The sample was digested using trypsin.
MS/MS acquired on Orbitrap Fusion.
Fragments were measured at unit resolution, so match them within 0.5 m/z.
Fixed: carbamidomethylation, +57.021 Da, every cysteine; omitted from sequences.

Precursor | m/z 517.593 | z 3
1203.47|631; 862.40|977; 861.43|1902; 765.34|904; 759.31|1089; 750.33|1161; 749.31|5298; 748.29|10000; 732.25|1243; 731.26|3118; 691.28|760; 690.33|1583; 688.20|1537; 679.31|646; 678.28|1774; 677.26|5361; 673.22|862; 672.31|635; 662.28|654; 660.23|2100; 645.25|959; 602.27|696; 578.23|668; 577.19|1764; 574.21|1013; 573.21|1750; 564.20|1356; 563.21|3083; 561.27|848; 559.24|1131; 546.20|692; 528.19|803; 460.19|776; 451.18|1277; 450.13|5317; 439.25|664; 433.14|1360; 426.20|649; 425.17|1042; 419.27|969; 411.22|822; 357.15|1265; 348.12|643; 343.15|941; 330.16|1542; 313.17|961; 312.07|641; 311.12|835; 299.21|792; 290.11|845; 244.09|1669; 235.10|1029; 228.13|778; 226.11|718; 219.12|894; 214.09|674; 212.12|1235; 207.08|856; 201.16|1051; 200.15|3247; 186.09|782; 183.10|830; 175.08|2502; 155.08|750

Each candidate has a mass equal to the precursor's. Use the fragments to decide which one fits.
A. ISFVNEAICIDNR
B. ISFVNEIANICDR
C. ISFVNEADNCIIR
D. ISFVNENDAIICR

B, ISFVNEIANICDR.

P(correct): 99%
Labelled peaks:
  175.08 y1+
  183.10 b2-H2O+
  290.11 y2+
  330.16 b3-H2O+
  348.12 b3+
  419.27 a4+
  433.14 y3-NH3+
  450.13 y3+
  451.18 y3+ iso1
  546.20 y4-NH3+
  561.27 b5+
  563.21 y4+
  564.20 y4+ iso1
  602.27 y10++
  660.23 y5-NH3+
  672.31 b6-H2O+
  677.26 y5+
  678.28 y5+ iso1
  690.33 b6+
  691.28 b6+ iso1
  731.26 y6-NH3+
  732.25 y6-NH3+ iso1
  748.29 y6+
  749.31 y6+ iso1
  861.43 y7+
  862.40 y7+ iso1
  1203.47 y10+